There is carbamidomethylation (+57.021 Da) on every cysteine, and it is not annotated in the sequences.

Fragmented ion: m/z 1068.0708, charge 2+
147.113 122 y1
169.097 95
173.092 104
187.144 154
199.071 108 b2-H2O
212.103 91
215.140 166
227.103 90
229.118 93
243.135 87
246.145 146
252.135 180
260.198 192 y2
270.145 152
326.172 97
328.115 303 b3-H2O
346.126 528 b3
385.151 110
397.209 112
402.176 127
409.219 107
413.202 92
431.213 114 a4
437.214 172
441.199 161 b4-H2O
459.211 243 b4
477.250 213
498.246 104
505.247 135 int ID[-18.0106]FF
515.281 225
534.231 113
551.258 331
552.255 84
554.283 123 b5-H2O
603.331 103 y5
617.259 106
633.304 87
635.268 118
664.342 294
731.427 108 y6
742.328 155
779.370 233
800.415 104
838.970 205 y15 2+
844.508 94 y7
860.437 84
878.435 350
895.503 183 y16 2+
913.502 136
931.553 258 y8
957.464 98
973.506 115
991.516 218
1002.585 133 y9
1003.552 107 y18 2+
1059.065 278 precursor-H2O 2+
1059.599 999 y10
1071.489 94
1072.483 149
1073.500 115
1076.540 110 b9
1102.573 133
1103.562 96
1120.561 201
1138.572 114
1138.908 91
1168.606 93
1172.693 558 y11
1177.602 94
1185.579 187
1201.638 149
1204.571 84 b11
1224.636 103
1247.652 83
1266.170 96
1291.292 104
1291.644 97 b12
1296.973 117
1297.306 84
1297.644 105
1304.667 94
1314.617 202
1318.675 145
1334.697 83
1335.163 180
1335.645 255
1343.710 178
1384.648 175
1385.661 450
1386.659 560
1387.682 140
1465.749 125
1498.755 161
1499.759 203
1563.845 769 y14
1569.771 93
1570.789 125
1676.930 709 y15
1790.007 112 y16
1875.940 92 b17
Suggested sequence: ESEIID[-18.0106]FFLGASLKDEVLK, 0.85
Chemical formula: C99H155N21O31
Monoisotopic mass: 2134.1198 Da
Intensity explained: 40%
Bonds covered: 13 of 18
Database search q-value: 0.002
Taxon: Homo sapiens
Residues whose order the peaks leave open: S2-E3, D6-F8, D15-V17

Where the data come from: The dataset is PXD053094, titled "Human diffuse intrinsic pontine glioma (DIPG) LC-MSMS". Sample: Homo sapiens. The sample: material: anti-Flag immunoprecipitate from whole-cell lysate; extract: Flag affinity pull-down, SDS-PAGE gel bands. Digestion protease: trypsin. Instrument used: Q Exactive HF. Fragmentation used: HCD.